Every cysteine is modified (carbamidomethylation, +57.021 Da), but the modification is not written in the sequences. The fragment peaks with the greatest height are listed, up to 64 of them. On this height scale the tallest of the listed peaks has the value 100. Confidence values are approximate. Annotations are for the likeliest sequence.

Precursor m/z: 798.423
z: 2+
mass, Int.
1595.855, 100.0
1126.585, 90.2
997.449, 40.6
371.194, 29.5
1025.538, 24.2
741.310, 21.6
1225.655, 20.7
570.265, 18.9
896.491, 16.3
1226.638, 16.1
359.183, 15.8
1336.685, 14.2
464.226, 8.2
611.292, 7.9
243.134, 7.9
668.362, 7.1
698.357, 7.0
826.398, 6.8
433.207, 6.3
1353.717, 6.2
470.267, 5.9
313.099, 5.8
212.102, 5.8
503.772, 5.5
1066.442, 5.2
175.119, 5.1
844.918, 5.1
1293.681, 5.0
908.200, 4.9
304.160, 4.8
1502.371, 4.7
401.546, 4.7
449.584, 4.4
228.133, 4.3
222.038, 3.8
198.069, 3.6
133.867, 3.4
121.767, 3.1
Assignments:
175.119 y1
228.133 internal QV
243.134 b2
304.160 y2
371.194 b3
433.207 y3
470.267 b4
570.265 y4
668.362 y11-18^2
698.357 y5
896.491 y7
1025.538 y8
1126.585 y9
1225.655 y10
1336.685 y11-17
1353.717 y11
Peptide candidates:
#1 IEQVTEVVKHEER 0.99
Theoretical neutral mass: 1594.8315 Da; Matched intensity: 49%; Bond coverage: 10 of 12; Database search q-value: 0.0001; Source protein: Uncharacterized abhydrolase domain-containing protein DDB_G0269086-like (LOC113499605, A0A7E5W617); Position in protein: 453-465; Protein's organism: Trichoplusia ni; Observed mass: 1594.831 Da; Residues whose order the peaks leave open: I1-E2

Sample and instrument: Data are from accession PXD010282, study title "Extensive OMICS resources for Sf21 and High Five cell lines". The study covers Spodoptera frugiperda and Trichoplusia ni. Conditions of this sample: strain: High Five; material: cells; extract: tryptic peptides, high pH reversed-phase prefractionated; method: MaxQuant Andromeda peak list, HCD FTMS. Digestion of the proteins employed trypsin. The peak lists were processed by MaxQuant, which moves fragments of known charge to their 1+ m/z.